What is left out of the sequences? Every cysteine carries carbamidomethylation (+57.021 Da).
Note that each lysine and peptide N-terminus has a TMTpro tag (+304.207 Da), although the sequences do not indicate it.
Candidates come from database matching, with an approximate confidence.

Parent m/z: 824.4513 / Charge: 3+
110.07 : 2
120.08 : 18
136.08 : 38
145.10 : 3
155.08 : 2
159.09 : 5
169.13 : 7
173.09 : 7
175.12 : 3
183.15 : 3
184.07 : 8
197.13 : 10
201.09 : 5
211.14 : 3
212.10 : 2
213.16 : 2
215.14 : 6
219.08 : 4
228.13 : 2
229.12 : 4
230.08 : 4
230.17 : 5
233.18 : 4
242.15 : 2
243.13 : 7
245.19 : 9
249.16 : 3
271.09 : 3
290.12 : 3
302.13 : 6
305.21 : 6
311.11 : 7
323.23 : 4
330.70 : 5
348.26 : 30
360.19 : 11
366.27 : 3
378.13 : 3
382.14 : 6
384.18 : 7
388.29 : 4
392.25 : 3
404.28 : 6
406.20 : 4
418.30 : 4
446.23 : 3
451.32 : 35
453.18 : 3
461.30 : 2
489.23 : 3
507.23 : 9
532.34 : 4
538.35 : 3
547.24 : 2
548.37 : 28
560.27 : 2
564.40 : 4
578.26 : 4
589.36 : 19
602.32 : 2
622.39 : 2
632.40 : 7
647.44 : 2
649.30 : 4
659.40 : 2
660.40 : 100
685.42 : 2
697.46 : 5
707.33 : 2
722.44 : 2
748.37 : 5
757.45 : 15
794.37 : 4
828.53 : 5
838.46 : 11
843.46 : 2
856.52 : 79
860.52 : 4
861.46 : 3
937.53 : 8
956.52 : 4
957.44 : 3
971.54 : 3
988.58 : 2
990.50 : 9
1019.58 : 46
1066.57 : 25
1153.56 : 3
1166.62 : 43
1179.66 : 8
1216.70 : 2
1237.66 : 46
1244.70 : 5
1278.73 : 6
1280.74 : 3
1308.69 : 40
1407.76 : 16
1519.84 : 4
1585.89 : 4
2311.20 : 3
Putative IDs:
- VGAGAPVYM[Oxidation]AAVLEYLTAEIL [99%]
Calculated mass: 2470.3354 Da | Matched intensity: 64% | Cleavages seen: 14 of 20 | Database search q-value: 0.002
Ions assigned: y2 at 245.19 | y6 at 659.40 | b1 at 404.28 | b2 at 461.30 | b3 at 532.34 | b4 at 589.36 | b5 at 660.40 | b6 at 757.45 | b7 at 856.52 | b8 at 1019.58 | b9 at 1166.62 | b10 at 1237.66 | b11 at 1308.69 | b12 at 1407.76 | b11-CH4SO at 1244.70 | b14-CH4SO at 1585.89 | a5 at 632.40 | a7 at 828.53 | internal TA-CO at 145.10 | internal TA-H2O at 155.08 | internal PV-CO at 169.13 | internal TA at 173.09 | internal PV at 197.13 | internal AE at 201.09 | internal VL at 213.16 | internal LT at 215.14 | internal M[Oxidation]A at 219.08 | internal AAV at 242.15 | internal LE at 243.13 | internal M[Oxidation]AA at 290.12 | internal TAE at 302.13 | internal YM[Oxidation] at 311.11 | internal PVY at 360.19 | internal YM[Oxidation]A at 382.14 | internal LEY at 406.20 | internal YM[Oxidation]AA at 453.18 | internal PVYM[Oxidation] at 507.23 | internal PVYM[Oxidation]A at 578.26 | internal PVYM[Oxidation]AA at 649.30 | imm Y at 136.08 | cleaved tag at 305.21

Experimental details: organism=Rattus norvegicus. Sample details: material: hippocampus; time: young adult (8 weeks old at start); tmt mix: ethanol gavage and water gavage rats; fraction: 6. The peptides result from digestion with trypsin. Note that the instrument was Q Exactive HF.